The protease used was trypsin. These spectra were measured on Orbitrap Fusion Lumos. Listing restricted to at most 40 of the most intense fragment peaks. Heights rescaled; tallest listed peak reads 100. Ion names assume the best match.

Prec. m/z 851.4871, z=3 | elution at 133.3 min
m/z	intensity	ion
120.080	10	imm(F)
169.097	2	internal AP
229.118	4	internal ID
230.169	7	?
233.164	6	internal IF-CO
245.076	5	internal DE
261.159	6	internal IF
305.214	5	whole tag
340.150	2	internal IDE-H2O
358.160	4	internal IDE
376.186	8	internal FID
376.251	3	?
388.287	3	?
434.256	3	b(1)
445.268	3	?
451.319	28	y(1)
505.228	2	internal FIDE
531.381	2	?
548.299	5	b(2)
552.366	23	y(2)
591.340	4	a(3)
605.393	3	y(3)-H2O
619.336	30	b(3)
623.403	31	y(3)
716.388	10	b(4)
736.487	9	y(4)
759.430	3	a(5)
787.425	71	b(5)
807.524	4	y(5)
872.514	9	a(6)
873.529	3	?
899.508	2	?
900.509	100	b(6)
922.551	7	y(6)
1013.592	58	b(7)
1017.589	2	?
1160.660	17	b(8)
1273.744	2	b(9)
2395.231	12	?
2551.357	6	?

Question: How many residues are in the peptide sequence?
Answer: 18 residues in total.

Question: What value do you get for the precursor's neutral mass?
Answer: With 1.00728 as the proton mass, (m/z − 1.00728) × 3 = 2551.439 Da.

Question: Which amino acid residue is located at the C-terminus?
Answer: K, that is, lysine.

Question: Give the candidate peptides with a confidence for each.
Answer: [TMTpro]-ENAPAIIFIDEIDAIATK[TMTpro] - 0.99

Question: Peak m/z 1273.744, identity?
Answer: The annotation at m/z 1273.744 is b(9), which stands for the first 9 residues (ENAPAIIFI), charge 1+.